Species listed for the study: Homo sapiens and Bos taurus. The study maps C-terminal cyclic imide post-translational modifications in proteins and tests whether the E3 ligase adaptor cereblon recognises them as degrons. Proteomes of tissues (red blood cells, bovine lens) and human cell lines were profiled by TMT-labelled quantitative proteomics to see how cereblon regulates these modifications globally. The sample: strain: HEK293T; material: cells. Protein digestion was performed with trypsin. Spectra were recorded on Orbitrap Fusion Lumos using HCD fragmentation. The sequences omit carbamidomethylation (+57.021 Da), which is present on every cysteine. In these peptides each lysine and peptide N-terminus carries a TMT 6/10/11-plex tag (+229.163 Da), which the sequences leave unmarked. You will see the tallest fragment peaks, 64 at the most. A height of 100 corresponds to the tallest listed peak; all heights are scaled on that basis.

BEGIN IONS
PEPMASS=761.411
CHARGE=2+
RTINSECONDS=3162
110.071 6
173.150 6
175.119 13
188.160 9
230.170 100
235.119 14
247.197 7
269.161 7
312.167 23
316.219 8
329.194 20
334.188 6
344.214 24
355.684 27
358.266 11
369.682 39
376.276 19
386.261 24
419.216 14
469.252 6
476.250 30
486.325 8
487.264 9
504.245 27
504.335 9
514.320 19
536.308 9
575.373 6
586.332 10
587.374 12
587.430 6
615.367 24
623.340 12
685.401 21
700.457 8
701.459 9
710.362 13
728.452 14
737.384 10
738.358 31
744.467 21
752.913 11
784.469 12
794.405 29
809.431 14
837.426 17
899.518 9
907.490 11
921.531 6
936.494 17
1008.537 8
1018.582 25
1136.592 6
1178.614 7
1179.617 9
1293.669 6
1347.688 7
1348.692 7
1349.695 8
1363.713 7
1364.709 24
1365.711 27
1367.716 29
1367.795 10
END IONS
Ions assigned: 230.170 tag ion, 738.358 b4, 476.250 a2, 504.245 b2, 1018.582 y10, 344.214 b1, 312.167 y3-NH3, 685.401 y7, 329.194 y3, 936.494 b6, 837.426 b5, 809.431 a5, 175.119 y1, 710.362 a4, 784.469 y8, 586.332 y6, 487.264 y5, 1179.617 y11 iso1, 316.219 a1, 1178.614 y11, 469.252 y5-H2O, 334.188 int PHV, 110.071 immonium H, 921.531 y9
Peptide call: NCPHVVVGTPGR
Probability correct: 0.99
Modified residues: only the fixed ones
Formula: C62[13C]4H109N20[15N]O18S
Calculated mass: 1520.8085 Da
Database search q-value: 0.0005
Order not fixed by the main ion series: G8-T9, P10-G11